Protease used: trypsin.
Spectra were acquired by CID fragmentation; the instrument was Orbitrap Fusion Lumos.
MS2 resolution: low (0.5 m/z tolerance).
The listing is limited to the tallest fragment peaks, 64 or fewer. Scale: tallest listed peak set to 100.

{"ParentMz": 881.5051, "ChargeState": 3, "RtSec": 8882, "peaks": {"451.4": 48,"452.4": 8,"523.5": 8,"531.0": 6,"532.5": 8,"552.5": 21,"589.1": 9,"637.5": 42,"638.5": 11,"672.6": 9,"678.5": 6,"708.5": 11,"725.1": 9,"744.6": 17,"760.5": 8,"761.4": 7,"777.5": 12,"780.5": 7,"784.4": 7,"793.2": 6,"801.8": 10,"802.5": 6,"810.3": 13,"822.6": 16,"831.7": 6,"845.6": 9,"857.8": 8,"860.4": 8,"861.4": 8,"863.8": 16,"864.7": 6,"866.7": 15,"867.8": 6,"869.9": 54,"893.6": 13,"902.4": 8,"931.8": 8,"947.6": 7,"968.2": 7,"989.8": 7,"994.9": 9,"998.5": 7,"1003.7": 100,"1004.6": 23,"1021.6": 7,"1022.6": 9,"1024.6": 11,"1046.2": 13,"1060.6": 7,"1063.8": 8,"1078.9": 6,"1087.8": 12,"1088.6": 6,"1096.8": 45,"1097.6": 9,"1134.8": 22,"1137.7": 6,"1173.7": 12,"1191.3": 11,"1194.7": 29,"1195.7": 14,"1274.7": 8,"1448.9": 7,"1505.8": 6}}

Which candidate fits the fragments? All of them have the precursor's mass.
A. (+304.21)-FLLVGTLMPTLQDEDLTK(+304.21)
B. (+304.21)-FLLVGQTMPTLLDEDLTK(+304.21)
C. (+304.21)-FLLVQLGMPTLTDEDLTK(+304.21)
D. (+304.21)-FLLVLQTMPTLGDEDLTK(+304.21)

Final answer: B, (+304.21)-FLLVGQTMPTLLDEDLTK(+304.21). b and y ions matched to peaks: 7 for A, 12 for B, 9 for C and 9 for D.

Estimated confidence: very high, 99%
Peak annotations:
451.4: y_1+
552.5: y_2+
780.5: y_4+
1024.6: y_6+
1137.7: y_7+
1448.9: y_10+
725.1: y_10++
678.5: b_3+
777.5: b_4+
1063.8: b_7+
1194.7: b_8+
1505.8: b_11+
810.3: b_12++
989.8: b_15++
1046.2: b_16++
1096.8: b_17++
1274.7: b_9-NH3+
637.5: b_9-H2O++
744.6: b_11-H2O++
1087.8: b_17-H2O++ or y_17-NH3++
1195.7: b_8+ M+1